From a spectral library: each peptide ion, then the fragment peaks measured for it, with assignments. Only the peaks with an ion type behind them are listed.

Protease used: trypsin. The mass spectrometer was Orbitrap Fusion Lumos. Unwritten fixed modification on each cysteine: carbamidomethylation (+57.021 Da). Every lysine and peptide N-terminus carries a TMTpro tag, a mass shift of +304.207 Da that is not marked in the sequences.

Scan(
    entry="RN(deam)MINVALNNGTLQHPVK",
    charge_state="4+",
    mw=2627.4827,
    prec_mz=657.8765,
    m_z=np.array([110.071, 235.118, 288.674, 305.214, 324.223, 392.753, 451.319, 461.313, 467.757, 517.294, 550.386, 552.811, 576.340, 647.440, 666.373, 723.391, 751.904, 784.495, 793.424, 802.430, 858.970, 923.008, 934.511, 1033.581, 1217.705]),
    abundance=np.array([362, 49, 473, 118, 186, 153, 481, 49, 160, 198, 197, 259, 146, 1000, 265, 118, 154, 221, 198, 395, 119, 92, 56, 50, 44]),
    ion=["Imm-H", "int(HP)", "b(2)^2", "cleaved tag", "y(3)^2", "y(4)^2", "y(1)", "b(1)", "b(5)^2", "b(6)^2", "y(2)", "b(7)^2", "b(2)", "y(3)", "b(9)^2", "b(10)^2", "b(11)^2", "y(4)", "b(12)-H2O^2", "b(12)^2", "b(13)^2", "b(14)^2", "b(5)", "b(6)", "b(8)"]
)
Probability: 99%

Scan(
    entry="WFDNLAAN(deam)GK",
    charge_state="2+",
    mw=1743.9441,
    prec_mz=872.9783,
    m_z=np.array([305.214, 377.147, 451.319, 463.298, 491.293, 508.341, 610.367, 623.367, 638.362, 694.405, 753.388, 765.441, 867.428, 878.523, 952.519, 953.523, 980.514, 981.517, 992.563, 1051.548, 1105.570, 1122.589, 1237.618, 1254.668]),
    abundance=np.array([198, 31, 191, 204, 420, 1000, 50, 500, 91, 278, 376, 232, 215, 61, 78, 86, 264, 302, 125, 172, 27, 113, 159, 39]),
    ion=["cleaved tag", "int(FDN)", "y(1)", "a(1)", "b(1)", "y(2)", "a(2)", "y(3)", "b(2)", "y(4)", "b(3)", "y(5)", "b(4)", "y(6)", "a(5)", "a(5) isotope", "b(5)", "b(5) isotope", "y(7)", "b(6)", "b(7)-NH3", "b(7)", "b(8)", "y(9)"]
)
Probability: 99%

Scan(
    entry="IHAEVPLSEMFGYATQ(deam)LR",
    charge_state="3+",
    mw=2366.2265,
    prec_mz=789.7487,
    m_z=np.array([110.071, 175.118, 183.149, 211.144, 217.082, 278.182, 280.165, 288.203, 298.176, 305.213, 313.700, 378.222, 390.303, 418.298, 418.751, 427.218, 427.756, 476.282, 518.291, 527.361, 532.823, 555.356, 558.258, 567.335, 589.330, 626.395, 631.857, 640.862, 727.439, 752.390, 755.436, 809.413, 826.511, 854.504, 956.482, 1087.522, 1198.556, 1216.565, 1303.598, 1416.683, 1513.734, 1514.734]),
    abundance=np.array([83, 66, 135, 78, 34, 486, 71, 100, 81, 46, 350, 1000, 77, 332, 53, 104, 490, 135, 47, 28, 29, 223, 30, 47, 104, 92, 54, 40, 68, 79, 472, 383, 78, 383, 304, 179, 17, 103, 280, 97, 265, 303]),
    ion=["Imm-H", "y(1)", "int(PL-CO)", "int(PL)", "int(SE)", "b(2)^2", "int(PLS-H2O)", "y(2)", "int(PLS)", "cleaved tag", "b(3)^2", "b(4)^2", "a(1)", "b(1)", "b(5)-H2O^2", "int(PLSE)", "b(5)^2", "b(6)^2", "y(4)", "a(2)", "b(7)^2", "b(2)", "int(PLSEM)", "b(8)-H2O^2", "y(5)", "b(3)", "b(9)-H2O^2", "b(9)^2", "a(4)", "y(6)", "b(4)", "y(7)", "a(5)", "b(5)", "y(8)", "y(9)", "y(10)-H2O", "y(10)", "y(11)", "y(12)", "y(13)", "y(13) isotope"]
)
Probability: 98%